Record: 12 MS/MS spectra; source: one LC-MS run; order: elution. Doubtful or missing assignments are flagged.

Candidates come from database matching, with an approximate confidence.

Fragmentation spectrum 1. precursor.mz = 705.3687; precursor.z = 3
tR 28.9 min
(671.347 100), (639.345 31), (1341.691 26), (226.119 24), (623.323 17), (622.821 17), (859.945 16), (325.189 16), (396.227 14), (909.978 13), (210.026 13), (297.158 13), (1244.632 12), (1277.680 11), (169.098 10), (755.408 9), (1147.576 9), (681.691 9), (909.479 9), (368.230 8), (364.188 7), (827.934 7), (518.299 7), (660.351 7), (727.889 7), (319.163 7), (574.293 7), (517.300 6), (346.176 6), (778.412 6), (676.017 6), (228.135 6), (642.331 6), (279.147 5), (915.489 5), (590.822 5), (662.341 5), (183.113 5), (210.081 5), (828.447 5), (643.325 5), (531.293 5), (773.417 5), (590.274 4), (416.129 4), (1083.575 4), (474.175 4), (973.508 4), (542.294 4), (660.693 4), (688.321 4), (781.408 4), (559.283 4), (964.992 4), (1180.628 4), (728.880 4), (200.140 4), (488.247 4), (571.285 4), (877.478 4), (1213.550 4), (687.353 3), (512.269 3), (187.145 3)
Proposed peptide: APQVYTIPPPKEQM[+15.9949]AKD[+57.0215]K (confidence 0.65)
Peak identities:
mz,ion
319.163,y_2
518.299,y_4
1147.576,y_9
574.293,y_9(2+)
1244.632,y_10
622.821,y_10(2+)
1341.691,y_11
671.347,y_11(2+)
727.889,y_12(2+)
778.412,y_13(2+)
859.945,y_14(2+)
909.479,y_15(2+)
973.508,y_16(2+)
681.691,y_17(3+)
169.098,b_2
297.158,b_3
396.227,b_4
559.283,b_5
773.417,b_7
1083.575,y_9-64
542.294,y_9-64(2+)
1180.628,y_10-64
590.822,y_10-64(2+)
1277.680,y_11-64
639.345,y_11-64(2+)
662.341,y_11-18(2+)
877.478,y_15-64(2+)
964.992,y_16-17(2+)
279.147,b_3-18
642.331,b_6-18
755.408,b_7-18
368.230,a_4
531.293,a_5
200.140,int AK
226.119,int PQ
228.135,int QV
325.189,int PQV
346.176,int VYT-18
364.188,int VYT
623.323,y_10(2+) 13C
909.978,y_15(2+) 13C

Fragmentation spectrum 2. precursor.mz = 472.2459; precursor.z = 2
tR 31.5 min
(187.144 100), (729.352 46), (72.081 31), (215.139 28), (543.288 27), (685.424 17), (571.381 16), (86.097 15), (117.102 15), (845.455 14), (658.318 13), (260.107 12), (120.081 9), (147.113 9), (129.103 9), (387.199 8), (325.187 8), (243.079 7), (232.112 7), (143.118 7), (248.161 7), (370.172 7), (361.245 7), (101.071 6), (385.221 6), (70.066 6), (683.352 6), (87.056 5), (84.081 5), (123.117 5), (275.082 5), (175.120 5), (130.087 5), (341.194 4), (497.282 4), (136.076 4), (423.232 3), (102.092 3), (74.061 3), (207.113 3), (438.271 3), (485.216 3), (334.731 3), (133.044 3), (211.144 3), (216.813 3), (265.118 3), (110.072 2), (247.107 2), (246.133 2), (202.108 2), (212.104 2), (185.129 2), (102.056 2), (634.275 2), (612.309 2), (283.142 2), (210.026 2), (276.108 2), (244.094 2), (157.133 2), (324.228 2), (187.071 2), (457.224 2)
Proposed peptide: TLADGVPS[+27.9949]R (confidence 0.90)
Formula: C39H66N12O15 | Backbone bonds with an ion: 5 of 8
Peak identities:
mz,ion
175.120,y_1
387.199,y_3
543.288,y_5
658.318,y_6
729.352,y_7
215.139,b_2
370.172,y_3-17
74.061,a_1
187.144,a_2
157.133,int LA-28
185.129,int LA
187.071,int AD
244.094,int ADG
70.066,P immonium
72.081,V immonium
86.097,L/I immonium

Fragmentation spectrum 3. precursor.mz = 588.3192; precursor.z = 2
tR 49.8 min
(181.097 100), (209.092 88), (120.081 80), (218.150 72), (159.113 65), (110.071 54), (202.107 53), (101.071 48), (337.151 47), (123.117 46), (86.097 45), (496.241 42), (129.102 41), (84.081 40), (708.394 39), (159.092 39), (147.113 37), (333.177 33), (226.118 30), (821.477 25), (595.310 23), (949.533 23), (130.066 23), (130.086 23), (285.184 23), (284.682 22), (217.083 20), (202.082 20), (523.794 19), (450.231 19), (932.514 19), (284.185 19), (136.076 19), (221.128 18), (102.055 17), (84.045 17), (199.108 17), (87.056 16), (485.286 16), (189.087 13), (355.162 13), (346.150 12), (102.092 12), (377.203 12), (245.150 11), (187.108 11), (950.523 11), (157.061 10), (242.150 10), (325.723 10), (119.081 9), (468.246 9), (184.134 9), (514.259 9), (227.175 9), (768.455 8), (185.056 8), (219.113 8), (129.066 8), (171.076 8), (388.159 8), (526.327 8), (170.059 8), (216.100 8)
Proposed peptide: [+42.0106]-SPQLLVYDAK (confidence 0.90)
Formula: C54H86N12O17 | Backbone bonds with an ion: 9 of 9
Peak identities:
mz,ion
147.113,y_1
218.150,y_2
333.177,y_3
496.241,y_4
595.310,y_5
708.394,y_6
821.477,y_7
949.533,y_8
523.794,y_9(2+)
355.162,b_3
468.246,b_4
129.102,y_1-18
130.086,y_1-17
932.514,y_8-17
209.092,b_2-18
337.151,b_3-18
450.231,b_4-18
102.055,a_1
199.108,a_2
84.045,Q-17 immonium
84.081,K-17 immonium
86.097,L/I immonium
101.071,Q immonium
136.076,Y immonium

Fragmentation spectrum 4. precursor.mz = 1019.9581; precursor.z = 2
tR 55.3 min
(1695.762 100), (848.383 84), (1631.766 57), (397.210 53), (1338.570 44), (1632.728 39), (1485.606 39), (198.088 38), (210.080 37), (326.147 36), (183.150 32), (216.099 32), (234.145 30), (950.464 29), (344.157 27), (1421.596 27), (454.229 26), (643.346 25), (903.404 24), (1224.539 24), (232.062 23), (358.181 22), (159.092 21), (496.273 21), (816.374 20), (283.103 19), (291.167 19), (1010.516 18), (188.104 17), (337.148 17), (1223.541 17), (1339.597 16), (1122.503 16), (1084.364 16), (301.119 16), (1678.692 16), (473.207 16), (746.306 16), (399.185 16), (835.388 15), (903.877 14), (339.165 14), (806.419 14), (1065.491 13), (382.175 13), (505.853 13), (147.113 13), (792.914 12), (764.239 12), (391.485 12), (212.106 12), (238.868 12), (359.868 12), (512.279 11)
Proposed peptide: NTQPIM[+15.9949]DTD[+57.0215]GSYFVYSK (confidence 0.50); NTQPIM[+15.9949]D[+57.0215]TDGSYFVYSK (confidence 0.25)
Peak identities, assuming the first:
mz,ion
147.113,y_1
234.145,y_2
397.210,y_3
496.273,y_4
643.346,y_5
806.419,y_6
950.464,y_8
1122.503,y_9
1223.541,y_10
1338.570,y_11
1485.606,y_12
1695.762,y_14
848.383,y_14(2+)
216.099,b_2
344.157,b_3
1631.766,y_14-64
903.404,y_15-18(2+)
198.088,b_2-18
326.147,b_3-18
188.104,a_2
358.181,int PIM[+15.9949]
473.207,int PIM[+15.9949]D
746.306,int PIM[+15.9949]DTD[+57.0215]
1224.539,y_10 13C

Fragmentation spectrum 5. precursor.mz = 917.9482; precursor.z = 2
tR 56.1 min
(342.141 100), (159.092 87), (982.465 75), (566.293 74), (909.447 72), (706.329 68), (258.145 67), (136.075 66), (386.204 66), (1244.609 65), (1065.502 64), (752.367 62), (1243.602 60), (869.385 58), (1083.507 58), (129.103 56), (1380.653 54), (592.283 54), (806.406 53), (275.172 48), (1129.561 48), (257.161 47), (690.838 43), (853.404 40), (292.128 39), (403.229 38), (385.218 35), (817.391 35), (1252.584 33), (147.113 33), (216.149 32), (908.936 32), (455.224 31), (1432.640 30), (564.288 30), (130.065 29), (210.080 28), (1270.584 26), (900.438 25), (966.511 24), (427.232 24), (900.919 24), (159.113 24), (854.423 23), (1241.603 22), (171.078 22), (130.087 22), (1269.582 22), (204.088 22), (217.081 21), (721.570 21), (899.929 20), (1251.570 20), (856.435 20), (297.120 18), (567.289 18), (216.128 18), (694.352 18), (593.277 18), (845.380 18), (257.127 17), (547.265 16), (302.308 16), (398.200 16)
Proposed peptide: none found

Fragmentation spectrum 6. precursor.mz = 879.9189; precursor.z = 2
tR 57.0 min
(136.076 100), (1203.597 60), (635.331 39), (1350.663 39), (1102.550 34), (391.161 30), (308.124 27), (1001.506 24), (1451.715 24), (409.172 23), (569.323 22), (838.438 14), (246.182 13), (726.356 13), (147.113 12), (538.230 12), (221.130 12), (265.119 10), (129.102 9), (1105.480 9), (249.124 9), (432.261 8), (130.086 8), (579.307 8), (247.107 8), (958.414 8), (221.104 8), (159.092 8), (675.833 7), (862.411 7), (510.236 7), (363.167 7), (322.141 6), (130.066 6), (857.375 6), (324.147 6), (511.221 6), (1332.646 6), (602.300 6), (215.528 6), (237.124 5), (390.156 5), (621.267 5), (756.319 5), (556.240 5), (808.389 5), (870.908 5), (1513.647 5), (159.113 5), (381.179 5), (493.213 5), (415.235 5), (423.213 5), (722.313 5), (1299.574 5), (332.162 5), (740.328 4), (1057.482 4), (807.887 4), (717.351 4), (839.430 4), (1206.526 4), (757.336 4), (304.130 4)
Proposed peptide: SGYTLTSYWMHWVK (confidence 0.99)
Formula: C84H115N19O21S | Backbone bonds with an ion: 7 of 13 | Peptide ends: one end was not made by the enzyme
Peak identities:
mz,ion
147.113,y_1
246.182,y_2
432.261,y_3
569.323,y_4
1350.663,y_10
675.833,y_10(2+)
1451.715,y_11
726.356,y_11(2+)
807.887,y_12(2+)
308.124,b_3
409.172,b_4
1513.647,b_12
757.336,b_12(2+)
129.102,y_1-18
130.086,y_1-17
415.235,y_3-17
1332.646,y_10-18
717.351,y_11-18(2+)
391.161,b_4-18
381.179,a_4
870.908,precursor-18(2+)
237.124,int YT-28
247.107,int YT-18
265.119,int YT
304.130,int GYT-18
322.141,int GYT
324.147,int HW
423.213,int HWV
538.230,int TSYW
136.076,Y immonium
159.092,W immonium
808.389,y_12(2+) 13C

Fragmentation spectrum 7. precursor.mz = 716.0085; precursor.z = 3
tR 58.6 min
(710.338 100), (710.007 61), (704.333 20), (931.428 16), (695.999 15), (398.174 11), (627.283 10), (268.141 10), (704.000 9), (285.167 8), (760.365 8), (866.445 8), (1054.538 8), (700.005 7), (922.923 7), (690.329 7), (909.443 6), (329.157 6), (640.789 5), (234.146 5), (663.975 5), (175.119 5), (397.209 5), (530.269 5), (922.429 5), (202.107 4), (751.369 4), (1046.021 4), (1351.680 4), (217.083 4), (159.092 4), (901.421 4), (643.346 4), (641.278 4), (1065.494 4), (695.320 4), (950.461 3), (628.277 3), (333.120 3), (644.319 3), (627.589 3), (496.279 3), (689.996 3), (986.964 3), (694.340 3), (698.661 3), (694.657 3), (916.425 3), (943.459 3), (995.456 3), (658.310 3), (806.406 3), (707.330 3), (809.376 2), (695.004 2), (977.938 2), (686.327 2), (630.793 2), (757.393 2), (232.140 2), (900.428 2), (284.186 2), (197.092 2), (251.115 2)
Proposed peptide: unassigned

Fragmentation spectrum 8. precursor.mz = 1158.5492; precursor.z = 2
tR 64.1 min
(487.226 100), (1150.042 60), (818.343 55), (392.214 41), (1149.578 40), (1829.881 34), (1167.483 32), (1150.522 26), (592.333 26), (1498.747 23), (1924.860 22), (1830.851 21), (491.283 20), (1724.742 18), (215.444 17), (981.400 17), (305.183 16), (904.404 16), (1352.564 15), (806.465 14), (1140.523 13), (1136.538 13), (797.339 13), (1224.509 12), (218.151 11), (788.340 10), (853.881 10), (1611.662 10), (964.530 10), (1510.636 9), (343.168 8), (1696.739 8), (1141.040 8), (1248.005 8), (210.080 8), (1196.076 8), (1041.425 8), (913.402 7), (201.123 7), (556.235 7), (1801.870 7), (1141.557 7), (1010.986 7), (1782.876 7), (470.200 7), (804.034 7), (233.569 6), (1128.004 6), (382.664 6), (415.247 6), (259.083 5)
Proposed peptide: SSHWYFDVWGTGTTVTVSSAK (confidence 0.45)
Peak identities:
mz,ion
218.151,y_2
305.183,y_3
392.214,y_4
491.283,y_5
592.333,y_6
1724.742,b_15
913.402,b_16(2+)
1924.860,b_17
201.123,y_2-17
1801.870,y_17-17
853.881,b_15-18(2+)
904.404,b_16-18(2+)
1150.042,precursor-17(2+)

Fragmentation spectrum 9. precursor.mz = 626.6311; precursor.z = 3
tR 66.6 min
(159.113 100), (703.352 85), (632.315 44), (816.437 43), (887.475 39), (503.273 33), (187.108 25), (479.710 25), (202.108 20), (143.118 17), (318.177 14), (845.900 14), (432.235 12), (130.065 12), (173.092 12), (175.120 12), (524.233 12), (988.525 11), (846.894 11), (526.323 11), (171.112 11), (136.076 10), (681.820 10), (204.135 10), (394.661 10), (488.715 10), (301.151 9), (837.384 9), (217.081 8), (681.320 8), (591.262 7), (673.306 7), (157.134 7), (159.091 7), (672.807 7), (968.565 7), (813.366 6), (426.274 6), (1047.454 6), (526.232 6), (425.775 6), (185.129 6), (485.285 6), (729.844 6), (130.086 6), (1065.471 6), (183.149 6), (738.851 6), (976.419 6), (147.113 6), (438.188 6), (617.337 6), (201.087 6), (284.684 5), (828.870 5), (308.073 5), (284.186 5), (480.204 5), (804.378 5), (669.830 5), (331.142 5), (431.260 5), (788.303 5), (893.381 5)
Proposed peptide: SVSELPIMHQDWLNGK plus an aluminium ion in place of three protons (+23.958 Da), site not determined (confidence 0.40)
Peak identities:
mz,ion
147.113,y_1
204.135,y_2
318.177,y_3
431.260,y_4
617.337,y_5
681.820,y_11(2+)
187.108,b_2
130.086,y_1-17
301.151,y_3-17
672.807,y_11-18(2+)
673.306,y_11-17(2+)
729.844,y_12-17(2+)
837.384,y_14-18(2+)
828.870,b_14-18(2+)
159.113,a_2
159.091,W immonium

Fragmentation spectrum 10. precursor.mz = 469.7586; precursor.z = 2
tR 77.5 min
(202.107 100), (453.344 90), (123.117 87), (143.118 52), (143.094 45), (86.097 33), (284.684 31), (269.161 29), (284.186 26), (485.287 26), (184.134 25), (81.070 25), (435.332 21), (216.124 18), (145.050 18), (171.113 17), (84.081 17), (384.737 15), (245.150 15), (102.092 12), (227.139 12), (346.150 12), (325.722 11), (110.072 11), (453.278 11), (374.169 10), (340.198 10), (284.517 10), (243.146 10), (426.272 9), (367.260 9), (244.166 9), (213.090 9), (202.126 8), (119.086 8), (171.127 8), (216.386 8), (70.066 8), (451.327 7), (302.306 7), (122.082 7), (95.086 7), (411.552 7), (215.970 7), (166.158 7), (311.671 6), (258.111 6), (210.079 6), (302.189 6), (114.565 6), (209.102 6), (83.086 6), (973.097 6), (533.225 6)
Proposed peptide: GLEWLAHI (confidence 0.60)
Peak identities:
mz,ion
269.161,y_2
340.198,y_3
453.278,y_4
171.113,b_2
143.118,a_2
86.097,L/I immonium
110.072,H immonium

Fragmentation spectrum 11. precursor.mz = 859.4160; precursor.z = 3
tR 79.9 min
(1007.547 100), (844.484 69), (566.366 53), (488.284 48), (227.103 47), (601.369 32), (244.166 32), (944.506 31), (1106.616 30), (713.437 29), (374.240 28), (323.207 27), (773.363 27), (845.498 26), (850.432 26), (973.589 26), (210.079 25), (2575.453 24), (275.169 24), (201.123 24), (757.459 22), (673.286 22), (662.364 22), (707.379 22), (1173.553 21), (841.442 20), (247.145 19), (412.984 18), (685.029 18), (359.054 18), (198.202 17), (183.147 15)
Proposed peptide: NTQPIMDTDGSYFVYSK[+27.9949]LNVQK (confidence 0.40)
Peak identities:
mz,ion
275.169,y_2
374.240,y_3
488.284,y_4
601.369,y_5
757.459,y_6
844.484,y_7
1007.547,y_8
1106.616,y_9
673.286,int PIMDTD

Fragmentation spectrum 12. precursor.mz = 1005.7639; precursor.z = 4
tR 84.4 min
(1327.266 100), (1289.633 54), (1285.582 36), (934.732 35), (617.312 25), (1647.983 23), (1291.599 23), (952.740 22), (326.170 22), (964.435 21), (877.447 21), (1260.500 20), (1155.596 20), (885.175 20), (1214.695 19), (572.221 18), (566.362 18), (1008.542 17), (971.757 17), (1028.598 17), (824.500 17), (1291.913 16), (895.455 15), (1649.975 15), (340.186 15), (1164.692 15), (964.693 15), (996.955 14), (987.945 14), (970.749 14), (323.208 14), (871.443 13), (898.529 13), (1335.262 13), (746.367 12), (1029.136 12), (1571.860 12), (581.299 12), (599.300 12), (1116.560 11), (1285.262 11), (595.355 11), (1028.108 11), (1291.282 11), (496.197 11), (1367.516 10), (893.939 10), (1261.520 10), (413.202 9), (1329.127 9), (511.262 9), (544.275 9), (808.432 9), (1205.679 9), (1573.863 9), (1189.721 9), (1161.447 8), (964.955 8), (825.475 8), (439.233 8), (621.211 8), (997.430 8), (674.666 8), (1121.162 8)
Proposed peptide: no reliable match

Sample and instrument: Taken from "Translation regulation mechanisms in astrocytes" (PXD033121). The specimen is from Mus musculus. Enzyme used for proteolysis: trypsin. The fragmentation method was HCD, and the measurements were made on Q Exactive HF.